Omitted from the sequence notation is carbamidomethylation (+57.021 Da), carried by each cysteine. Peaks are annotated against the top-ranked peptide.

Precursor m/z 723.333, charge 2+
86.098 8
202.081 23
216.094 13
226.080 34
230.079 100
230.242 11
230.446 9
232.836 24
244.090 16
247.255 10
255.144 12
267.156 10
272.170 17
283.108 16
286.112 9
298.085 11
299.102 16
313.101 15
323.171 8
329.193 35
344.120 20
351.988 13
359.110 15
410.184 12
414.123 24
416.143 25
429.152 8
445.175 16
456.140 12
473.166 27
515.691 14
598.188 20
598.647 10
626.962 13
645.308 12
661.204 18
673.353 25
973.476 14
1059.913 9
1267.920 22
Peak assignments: y2 272.170, y3 329.193, b3 230.079, b4 344.120, b5 473.166, y2-NH3 255.144, b5-NH3 456.140, a3 202.081, internal GDNE 416.143, Imm-L/I 86.098
Candidate: GGDNESTLTGNAGPR (high)
Formula: C56H92N20O25
Theoretical neutral mass: 1444.6542 Da
Share of listed intensity explained: 38%
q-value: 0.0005
Protein's organism: Anser cygnoides

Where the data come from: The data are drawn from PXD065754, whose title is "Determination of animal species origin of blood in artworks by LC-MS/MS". The sample: extract: tryptic peptide digest. Digested with trypsin. Run on timsTOF HT.